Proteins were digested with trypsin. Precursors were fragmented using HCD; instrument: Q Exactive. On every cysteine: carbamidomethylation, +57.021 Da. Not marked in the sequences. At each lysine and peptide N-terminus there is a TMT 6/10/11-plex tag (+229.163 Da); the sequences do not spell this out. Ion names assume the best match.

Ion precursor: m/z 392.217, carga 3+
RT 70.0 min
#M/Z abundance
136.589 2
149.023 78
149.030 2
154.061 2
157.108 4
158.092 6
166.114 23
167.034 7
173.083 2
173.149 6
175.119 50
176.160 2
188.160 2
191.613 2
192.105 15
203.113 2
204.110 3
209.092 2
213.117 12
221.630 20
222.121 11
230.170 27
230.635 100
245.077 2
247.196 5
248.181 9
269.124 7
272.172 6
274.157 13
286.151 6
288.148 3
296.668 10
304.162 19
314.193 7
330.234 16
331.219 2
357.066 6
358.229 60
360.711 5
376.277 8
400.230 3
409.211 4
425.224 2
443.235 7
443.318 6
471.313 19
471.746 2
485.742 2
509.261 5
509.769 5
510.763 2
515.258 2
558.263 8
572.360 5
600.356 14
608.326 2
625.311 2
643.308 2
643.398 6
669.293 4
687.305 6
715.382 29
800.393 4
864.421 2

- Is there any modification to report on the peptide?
  No modification to report.

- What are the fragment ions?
  175.119 is y1+ +R, 331.219 is y2+ +R, 166.114 is y2++, 230.635 is y3++ +E, 288.148 is y4++ +D, 409.211 is y6++ +LE, 358.229 is b1+ +Q, 471.313 is b2+ +L, 600.356 is b3+ +E, 715.382 is b4+ +D, 157.108 is y1-H2O+, 158.092 is y1-NH3+, 314.193 is y2-NH3+, 443.235 is y3-NH3+, 221.630 is y3-H2O++, 222.121 is y3-NH3++, 558.263 is y4-NH3+, 687.305 is y5-NH3+, 800.393 is y6-NH3+, 330.234 is a1+, 443.318 is a2+, 572.360 is a3+, 245.077 is int. ED, 286.151 is int. ER, 230.170 is cleaved tag

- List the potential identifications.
  QLEDERR (confident)

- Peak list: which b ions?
  b1, b2, b3 and b4.

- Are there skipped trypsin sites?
  Count: 1. Location: after R6.

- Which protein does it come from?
  Paralemmin-1 (PALM, O75781), residues 34 to 40.